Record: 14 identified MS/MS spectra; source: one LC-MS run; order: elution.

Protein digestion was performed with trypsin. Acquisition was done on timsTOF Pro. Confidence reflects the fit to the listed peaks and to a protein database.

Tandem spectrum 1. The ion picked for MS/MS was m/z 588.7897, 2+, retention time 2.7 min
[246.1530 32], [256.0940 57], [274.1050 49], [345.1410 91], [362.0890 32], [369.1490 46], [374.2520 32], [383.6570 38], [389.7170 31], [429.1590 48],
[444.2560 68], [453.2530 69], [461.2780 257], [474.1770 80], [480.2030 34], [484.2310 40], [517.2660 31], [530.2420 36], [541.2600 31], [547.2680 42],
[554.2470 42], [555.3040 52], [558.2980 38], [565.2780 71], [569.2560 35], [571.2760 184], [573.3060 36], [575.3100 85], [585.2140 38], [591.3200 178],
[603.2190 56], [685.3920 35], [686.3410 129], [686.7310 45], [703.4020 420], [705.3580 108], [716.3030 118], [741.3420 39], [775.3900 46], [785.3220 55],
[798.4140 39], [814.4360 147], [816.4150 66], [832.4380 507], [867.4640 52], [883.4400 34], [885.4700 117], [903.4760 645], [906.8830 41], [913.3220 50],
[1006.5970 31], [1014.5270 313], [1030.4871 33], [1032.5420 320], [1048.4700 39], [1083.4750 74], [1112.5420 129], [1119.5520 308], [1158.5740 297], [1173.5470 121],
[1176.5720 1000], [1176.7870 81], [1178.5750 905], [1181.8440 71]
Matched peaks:
256.0940,b3-H2O
274.1050,b3
345.1410,b4
374.2520,y3
444.2560,y4-NH3
461.2780,y4
474.1770,b5
569.2560,b6-H2O
573.3060,y5-NH3
685.3920,y6-H2O
703.4020,y6
716.3030,b7
785.3220,b8-H2O
814.4360,y7-H2O
832.4380,y7
885.4700,y8-H2O
903.4760,y8
1014.5270,y9-H2O
1030.4871,b10
1032.5420,y9
1119.5520,y10
1176.5720,p
Best hit: GSEAELESARK
Assignment confidence: very high
PTMs: none | Matched intensity: 56% | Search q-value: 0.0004 | Order not shown by the fragments: L6-E7, A9-R10

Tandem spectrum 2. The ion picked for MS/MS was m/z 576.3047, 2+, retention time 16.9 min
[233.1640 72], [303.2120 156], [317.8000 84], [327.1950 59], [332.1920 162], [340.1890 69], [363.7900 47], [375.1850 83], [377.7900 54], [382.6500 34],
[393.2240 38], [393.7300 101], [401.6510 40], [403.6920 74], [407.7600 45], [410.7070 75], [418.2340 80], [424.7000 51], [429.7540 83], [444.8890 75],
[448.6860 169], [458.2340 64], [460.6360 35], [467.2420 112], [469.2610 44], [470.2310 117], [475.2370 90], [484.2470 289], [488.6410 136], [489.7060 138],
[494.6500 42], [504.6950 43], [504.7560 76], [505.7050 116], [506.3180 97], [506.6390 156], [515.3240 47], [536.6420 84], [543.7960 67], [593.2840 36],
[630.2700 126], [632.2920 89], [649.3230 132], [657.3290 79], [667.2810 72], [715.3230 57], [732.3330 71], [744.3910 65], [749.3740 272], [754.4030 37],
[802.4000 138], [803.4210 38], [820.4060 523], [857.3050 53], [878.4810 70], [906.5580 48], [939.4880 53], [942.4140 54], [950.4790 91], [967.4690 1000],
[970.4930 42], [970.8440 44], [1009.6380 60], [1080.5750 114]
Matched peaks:
303.2120,y2
332.1920,b3
375.1850,y6++
410.7070,y7++
418.2340,y3
475.2370,y8-H2O++
484.2470,y8++
732.3330,y6-NH3
749.3740,y6
802.4000,y7-H2O
820.4060,y7
967.4690,y8
1080.5750,y9
Best hit: AIFATETDKR
Assignment confidence: very high
PTMs: none | Matched intensity: 45% | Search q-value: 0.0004 | Order not shown by the fragments: T5-T7, K9-R10

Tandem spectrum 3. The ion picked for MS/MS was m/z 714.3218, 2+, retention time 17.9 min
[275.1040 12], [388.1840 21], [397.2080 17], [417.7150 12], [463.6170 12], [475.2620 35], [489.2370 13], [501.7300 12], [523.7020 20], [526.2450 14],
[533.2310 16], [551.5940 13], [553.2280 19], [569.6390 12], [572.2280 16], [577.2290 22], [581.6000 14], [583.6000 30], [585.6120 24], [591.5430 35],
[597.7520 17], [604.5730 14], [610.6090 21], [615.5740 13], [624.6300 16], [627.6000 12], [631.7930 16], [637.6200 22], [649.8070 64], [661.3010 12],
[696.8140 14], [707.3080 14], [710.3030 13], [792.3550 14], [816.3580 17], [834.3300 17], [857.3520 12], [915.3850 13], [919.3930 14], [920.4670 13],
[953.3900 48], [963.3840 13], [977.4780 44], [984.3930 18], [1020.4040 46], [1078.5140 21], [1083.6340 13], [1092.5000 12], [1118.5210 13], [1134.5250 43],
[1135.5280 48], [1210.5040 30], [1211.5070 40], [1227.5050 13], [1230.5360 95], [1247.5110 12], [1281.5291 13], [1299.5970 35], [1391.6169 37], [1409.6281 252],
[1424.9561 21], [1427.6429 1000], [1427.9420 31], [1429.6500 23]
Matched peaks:
275.1040,b2-H2O
475.2620,y4
489.2370,y9++
577.2290,b6-H2O
649.8070,y12++
920.4670,y8
953.3900,b9
977.4780,y9
1078.5140,y10
1118.5210,y11-NH3
1135.5280,y11
1210.5040,b11
1211.5070,b11 isotope
1281.5291,b12
1427.6429,p
Best hit: EYGTGSSRDWAAK
Assignment confidence: high
PTMs: none | Matched intensity: 54% | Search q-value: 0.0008 | Order not shown by the fragments: S6-D9, W10-A11

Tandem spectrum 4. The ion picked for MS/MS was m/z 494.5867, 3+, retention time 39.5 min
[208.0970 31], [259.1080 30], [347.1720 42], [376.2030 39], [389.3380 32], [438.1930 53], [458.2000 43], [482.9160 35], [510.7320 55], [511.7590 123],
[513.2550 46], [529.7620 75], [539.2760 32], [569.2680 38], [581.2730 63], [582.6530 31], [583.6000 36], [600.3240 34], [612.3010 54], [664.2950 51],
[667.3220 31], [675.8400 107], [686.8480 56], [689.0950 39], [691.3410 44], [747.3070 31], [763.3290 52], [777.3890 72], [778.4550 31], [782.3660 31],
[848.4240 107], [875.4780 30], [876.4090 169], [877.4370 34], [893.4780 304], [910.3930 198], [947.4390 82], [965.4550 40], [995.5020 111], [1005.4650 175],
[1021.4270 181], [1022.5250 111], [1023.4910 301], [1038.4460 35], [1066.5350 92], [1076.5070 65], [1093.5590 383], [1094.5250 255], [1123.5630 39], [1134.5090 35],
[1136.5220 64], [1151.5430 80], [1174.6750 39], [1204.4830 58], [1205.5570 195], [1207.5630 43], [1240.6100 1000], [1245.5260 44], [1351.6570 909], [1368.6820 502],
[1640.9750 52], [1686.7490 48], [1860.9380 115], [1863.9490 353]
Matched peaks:
347.1720,int(QFA)
511.7590,y8++
612.3010,y10-NH3++
675.8400,y11-H2O++
778.4550,y6
875.4780,y7-H2O
893.4780,y7
1005.4650,b8-H2O
1022.5250,y8
1023.4910,b8
1093.5590,y9
1134.5090,b9-NH3
1151.5430,b9
1240.6100,y10
1351.6570,y11-NH3
1368.6820,y11
Best hit: LQFAEDRYQIAK
Assignment confidence: high
PTMs: none | Matched intensity: 54% | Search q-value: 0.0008 | Order not shown by the fragments: R7-Y8, I10-K12

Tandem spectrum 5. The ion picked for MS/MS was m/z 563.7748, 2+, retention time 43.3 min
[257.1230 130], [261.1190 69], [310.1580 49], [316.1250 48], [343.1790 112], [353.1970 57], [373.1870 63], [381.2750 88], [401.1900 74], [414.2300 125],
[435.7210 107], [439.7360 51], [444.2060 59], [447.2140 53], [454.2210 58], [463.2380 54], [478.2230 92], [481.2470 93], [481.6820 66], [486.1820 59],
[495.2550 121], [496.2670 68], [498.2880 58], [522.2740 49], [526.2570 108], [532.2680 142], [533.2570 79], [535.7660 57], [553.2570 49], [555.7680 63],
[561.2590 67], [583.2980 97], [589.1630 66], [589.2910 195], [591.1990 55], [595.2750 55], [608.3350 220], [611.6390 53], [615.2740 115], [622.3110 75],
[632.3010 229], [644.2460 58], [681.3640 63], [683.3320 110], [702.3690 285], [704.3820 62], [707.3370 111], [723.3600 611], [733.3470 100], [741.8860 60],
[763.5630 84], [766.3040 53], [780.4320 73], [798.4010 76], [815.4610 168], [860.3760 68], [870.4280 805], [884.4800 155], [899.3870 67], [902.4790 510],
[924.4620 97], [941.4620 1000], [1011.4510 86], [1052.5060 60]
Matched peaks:
257.1230,b3
435.7210,y7++
478.2230,y4-NH3
495.2550,y4
526.2570,y9-H2O++
608.3350,y5
615.2740,b6-NH3
632.3010,b6
723.3600,y6
870.4280,y7
941.4620,y8
1052.5060,y9-NH3
Best hit: GQAFDLNAYK
Assignment confidence: very high
PTMs: none | Matched intensity: 43% | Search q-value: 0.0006 | Order not shown by the fragments: G1-Q2, N7-K10

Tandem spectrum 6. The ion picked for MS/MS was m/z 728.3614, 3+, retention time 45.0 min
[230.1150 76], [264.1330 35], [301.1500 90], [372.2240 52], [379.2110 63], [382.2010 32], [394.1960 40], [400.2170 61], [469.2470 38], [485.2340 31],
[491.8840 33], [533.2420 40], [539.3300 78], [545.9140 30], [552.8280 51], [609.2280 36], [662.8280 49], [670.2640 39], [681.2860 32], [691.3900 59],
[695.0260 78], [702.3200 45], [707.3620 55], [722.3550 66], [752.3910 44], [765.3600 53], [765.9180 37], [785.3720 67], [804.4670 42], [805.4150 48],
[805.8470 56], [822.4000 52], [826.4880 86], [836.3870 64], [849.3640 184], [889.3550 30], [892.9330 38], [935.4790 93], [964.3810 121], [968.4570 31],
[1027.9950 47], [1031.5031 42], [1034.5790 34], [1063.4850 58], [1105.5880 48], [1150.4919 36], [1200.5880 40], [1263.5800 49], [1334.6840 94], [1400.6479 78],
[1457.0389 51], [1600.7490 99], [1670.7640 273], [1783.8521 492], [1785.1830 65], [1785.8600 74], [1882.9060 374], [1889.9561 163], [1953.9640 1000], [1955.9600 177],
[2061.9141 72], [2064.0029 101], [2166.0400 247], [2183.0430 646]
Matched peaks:
230.1150,b2
301.1500,b3
372.2240,a4
382.2010,b4-H2O
400.2170,b4
681.2860,y5
702.3200,int(PARTEM[Oxidation])
707.3620,b14-H2O++
722.3550,p-H2O+++
785.3720,y7-CH4SO
849.3640,y7
964.3810,y8
1063.4850,y9
1150.4919,y10
1263.5800,y11
1334.6840,b13
1400.6479,y12
1670.7640,y15
1783.8521,y16
1882.9060,y17
1889.9561,y18-CH4SO
1953.9640,y18
2064.0029,y19-H2O
Best hit: TQAVIAAQHLSVDPARTEM[Oxidation]E
Assignment confidence: very high
PTMs: oxidation on M19 | Matched intensity: 54% | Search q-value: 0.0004 | Order not shown by the fragments: T1-Q2, A6-Q8, P14-A15, R16-E20

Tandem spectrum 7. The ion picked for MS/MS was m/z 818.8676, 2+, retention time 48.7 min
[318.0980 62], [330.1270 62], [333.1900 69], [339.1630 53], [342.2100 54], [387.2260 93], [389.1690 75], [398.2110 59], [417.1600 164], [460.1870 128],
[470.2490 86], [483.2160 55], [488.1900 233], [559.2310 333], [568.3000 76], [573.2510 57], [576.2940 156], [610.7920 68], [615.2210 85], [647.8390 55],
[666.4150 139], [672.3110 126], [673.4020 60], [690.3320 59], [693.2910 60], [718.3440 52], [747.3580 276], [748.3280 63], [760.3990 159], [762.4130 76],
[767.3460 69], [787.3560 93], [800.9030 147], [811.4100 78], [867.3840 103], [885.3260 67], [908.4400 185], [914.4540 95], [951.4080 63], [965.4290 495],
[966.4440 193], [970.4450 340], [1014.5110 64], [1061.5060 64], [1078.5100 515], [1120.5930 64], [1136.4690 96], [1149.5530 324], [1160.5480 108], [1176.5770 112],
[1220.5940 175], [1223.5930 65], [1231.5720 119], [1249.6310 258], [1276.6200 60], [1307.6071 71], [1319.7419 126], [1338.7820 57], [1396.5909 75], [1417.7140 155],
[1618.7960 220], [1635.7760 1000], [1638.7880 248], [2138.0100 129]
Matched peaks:
318.0980,b3
330.1270,int(DDV)
333.1900,y3
417.1600,b4
483.2160,y9++
488.1900,b5
559.2310,b6
610.7920,y12++
672.3110,b7
690.3320,y6
747.3580,y7
965.4290,y9
1014.5110,y10-CH4SO
1061.5060,y10-NH3
1078.5100,y10
1149.5530,y11
1220.5940,y12
Best hit: SDDVAAIM[Oxidation]AGDLESAR
Assignment confidence: very high
PTMs: oxidation on M8 | Matched intensity: 34% | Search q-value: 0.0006 | Order not shown by the fragments: S1-D3, M8-A9, D11-E13, S14-R16

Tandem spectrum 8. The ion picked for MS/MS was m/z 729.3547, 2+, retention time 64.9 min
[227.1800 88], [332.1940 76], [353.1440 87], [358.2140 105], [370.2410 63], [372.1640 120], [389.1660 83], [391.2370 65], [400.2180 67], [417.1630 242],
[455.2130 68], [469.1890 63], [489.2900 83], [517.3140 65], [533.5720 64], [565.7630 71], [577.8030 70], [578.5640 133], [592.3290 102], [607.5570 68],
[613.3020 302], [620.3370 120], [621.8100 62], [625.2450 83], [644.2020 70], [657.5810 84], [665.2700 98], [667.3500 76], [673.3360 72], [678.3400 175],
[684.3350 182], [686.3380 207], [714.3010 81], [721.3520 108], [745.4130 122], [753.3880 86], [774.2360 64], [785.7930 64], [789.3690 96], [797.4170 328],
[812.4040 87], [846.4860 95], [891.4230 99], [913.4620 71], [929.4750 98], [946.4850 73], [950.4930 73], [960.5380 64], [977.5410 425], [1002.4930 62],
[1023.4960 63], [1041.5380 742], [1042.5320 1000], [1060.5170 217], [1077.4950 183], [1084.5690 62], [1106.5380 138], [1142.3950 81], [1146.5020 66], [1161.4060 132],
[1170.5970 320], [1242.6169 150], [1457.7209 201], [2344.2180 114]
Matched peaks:
332.1940,int(FIA)
358.2140,int(PFI)
389.1660,a4
417.1630,b4
613.3020,y5
620.3370,y6-CH4SO
684.3350,y6
797.4170,y7
977.5410,y9-CH4SO
1041.5380,y9
1170.5970,y10
Best hit: TDAEPFIATFAM[Oxidation]K
Assignment confidence: high
PTMs: oxidation on M12 | Matched intensity: 33% | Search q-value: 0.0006 | Order not shown by the fragments: T1-A3, P5-F6, T9-K13

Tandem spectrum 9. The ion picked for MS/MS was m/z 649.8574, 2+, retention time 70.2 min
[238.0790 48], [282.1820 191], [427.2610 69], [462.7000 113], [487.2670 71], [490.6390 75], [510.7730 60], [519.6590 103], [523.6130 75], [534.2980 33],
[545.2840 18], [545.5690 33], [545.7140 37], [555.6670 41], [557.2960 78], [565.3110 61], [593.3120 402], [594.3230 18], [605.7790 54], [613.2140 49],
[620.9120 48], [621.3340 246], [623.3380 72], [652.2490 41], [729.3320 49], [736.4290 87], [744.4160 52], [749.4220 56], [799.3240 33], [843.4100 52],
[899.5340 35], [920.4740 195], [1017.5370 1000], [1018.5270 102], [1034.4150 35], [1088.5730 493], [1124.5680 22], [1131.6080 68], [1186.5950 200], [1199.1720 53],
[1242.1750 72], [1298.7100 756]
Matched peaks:
282.1820,b3
593.3120,y11++
621.3340,y5
749.4220,b8
920.4740,y8
1017.5370,y9
1088.5730,y10
1298.7100,p
Best hit: LPAPGEIAIFDR
Assignment confidence: very high
PTMs: none | Matched intensity: 62% | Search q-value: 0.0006 | Order not shown by the fragments: G5-I7, I9-R12

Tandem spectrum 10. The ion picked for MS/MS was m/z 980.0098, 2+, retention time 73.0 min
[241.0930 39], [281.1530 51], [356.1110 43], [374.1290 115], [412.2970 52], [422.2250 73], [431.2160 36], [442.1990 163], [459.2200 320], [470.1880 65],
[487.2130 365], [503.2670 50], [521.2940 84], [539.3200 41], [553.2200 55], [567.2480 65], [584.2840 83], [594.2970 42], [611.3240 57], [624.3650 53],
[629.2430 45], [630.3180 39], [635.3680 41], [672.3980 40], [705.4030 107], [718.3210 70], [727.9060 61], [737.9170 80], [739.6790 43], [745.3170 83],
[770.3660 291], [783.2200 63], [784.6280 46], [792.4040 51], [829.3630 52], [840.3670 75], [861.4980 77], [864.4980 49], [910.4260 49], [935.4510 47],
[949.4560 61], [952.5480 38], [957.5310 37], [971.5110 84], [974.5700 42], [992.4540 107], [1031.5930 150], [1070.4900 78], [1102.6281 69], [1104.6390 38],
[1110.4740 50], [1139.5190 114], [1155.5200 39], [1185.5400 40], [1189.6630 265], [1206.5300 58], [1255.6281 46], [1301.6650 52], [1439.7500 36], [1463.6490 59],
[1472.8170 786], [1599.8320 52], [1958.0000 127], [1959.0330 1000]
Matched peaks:
241.0930,b3-H2O
356.1110,b4-H2O
374.1290,b4
422.2250,y4
470.1880,b5-NH3
487.2130,b5
521.2940,y5
567.2480,b6-NH3
705.4030,y7
727.9060,y16-H2O++
770.3660,b8
840.3670,b9-NH3
861.4980,y9
910.4260,b10-H2O
971.5110,p-NH3++
974.5700,y10
1031.5930,y11
1102.6281,y12
1189.6630,y13
1472.8170,y16
1959.0330,p
Best hit: GSNDIPSVSAGLGVAIVSTSK
Assignment confidence: very high
PTMs: none | Matched intensity: 58% | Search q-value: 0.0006 | Order not shown by the fragments: G1-D4, P6-V8, G13-V14, A15-I16, S18-K21

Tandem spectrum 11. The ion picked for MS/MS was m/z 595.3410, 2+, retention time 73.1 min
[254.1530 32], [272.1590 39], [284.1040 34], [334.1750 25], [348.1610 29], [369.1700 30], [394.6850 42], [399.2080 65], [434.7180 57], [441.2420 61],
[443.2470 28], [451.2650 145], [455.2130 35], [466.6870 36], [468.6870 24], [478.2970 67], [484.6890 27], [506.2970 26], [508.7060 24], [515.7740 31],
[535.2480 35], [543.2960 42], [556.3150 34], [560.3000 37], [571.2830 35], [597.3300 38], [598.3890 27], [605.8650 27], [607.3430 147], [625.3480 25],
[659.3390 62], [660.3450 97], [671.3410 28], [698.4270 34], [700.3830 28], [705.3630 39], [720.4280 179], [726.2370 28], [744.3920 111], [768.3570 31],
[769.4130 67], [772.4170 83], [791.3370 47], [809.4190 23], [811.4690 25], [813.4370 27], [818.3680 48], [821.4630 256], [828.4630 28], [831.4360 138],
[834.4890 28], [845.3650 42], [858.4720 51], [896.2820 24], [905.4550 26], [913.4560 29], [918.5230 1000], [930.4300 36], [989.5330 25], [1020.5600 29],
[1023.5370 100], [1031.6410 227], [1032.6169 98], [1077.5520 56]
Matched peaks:
254.1530,b3-H2O
272.1590,b3
478.2970,y4
607.3430,y5
659.3390,int(PTIEFA)
720.4280,y6
821.4630,y7
918.5230,y8
Best hit: ASLPTIEFALK
Assignment confidence: very high
PTMs: none | Matched intensity: 40% | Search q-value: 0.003 | Order not shown by the fragments: A1-L3, F8-K11

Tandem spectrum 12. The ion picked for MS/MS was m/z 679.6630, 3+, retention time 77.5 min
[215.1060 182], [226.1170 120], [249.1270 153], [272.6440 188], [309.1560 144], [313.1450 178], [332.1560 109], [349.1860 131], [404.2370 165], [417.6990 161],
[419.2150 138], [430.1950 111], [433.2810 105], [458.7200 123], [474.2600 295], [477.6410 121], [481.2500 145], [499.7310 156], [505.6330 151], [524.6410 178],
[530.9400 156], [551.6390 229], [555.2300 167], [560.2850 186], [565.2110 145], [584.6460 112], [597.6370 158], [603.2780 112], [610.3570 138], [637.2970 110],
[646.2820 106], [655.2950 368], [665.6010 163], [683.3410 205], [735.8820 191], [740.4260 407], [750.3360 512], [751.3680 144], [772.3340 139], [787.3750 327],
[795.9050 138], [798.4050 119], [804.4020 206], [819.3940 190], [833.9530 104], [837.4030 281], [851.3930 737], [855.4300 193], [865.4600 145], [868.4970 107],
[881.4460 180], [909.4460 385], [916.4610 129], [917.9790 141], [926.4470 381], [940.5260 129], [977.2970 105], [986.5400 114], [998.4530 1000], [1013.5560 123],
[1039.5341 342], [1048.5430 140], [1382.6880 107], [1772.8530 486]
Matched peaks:
226.1170,int(PQ)
430.1950,b4
474.2600,y4
499.7310,y8++
603.2780,y5-H2O
637.2970,b6-H2O
655.2950,b6
683.3410,y12-NH3++
750.3360,y6
751.3680,b7-NH3
795.9050,y14-NH3++
804.4020,y14++
837.4030,b8-H2O
851.3930,y7
855.4300,b8
909.4460,b9-NH3
926.4470,b9
998.4530,y8
1039.5341,b10
1382.6880,y12
Best hit: EVNSPQLSALFTEM[Oxidation]ADIR
Assignment confidence: high
PTMs: oxidation on M14 | Matched intensity: 45% | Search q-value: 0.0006 | Order not shown by the fragments: E1-S4, P5-Q6, L7-S8, E13-M14, A15-R18

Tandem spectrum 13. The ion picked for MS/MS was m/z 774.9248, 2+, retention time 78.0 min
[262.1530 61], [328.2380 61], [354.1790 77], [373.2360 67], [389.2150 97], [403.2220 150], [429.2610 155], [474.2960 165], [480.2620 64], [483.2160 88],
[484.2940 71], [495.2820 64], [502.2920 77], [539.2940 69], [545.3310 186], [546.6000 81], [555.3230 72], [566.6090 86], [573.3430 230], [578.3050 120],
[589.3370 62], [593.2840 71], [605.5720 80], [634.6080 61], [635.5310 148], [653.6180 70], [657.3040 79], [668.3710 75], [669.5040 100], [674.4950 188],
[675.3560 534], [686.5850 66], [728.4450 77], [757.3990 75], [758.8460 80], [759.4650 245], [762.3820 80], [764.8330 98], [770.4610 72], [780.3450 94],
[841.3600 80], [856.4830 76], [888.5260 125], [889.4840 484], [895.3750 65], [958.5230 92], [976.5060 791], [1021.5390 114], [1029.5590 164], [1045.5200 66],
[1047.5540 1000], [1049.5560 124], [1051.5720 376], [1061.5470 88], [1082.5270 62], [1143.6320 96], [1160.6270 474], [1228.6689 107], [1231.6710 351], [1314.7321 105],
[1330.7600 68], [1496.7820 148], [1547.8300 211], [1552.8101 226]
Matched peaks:
389.2150,b4
484.2940,b5-H2O
555.3230,b6-H2O
573.3430,b6
578.3050,y4
675.3560,y5
856.4830,b9-H2O
889.4840,y7
958.5230,y8-H2O
976.5060,y8
1029.5590,y9-H2O
1047.5540,y9
1143.6320,y10-NH3
1160.6270,y10
1231.6710,y11
1330.7600,y12
Best hit: FAVALASLTPQQFR
Assignment confidence: very high
PTMs: none | Matched intensity: 48% | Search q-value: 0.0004 | Order not shown by the fragments: F1-A2, L8-T9, Q11-R14

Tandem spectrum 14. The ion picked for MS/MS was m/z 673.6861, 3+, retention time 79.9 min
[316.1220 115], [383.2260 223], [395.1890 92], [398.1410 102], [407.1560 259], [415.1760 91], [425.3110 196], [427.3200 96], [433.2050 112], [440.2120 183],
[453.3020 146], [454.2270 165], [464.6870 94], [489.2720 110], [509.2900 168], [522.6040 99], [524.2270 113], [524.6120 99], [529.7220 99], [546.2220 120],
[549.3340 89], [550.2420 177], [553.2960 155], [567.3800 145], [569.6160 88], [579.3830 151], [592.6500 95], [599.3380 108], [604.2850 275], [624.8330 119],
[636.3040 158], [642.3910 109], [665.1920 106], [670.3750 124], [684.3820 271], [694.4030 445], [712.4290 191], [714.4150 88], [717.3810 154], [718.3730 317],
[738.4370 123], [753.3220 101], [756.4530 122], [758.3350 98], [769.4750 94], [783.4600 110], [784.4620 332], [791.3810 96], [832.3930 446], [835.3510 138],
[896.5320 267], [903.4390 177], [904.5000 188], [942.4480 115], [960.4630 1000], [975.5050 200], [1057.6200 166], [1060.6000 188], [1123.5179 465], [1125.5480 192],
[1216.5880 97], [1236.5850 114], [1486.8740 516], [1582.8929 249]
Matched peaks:
407.1560,int(YGAD)
425.3110,b4
489.2720,y5
604.2850,y6
694.4030,b7-H2O
712.4290,b7
717.3810,y7
783.4600,b8
832.3930,y8
896.5320,b9
903.4390,y9
942.4480,y10-H2O
960.4630,y10
1123.5179,y11
Best hit: VIVLADTALYGADLDEAAAK
Assignment confidence: very high
PTMs: none | Matched intensity: 36% | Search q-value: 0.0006 | Order not shown by the fragments: V1-L4, A5-T7, E16-K20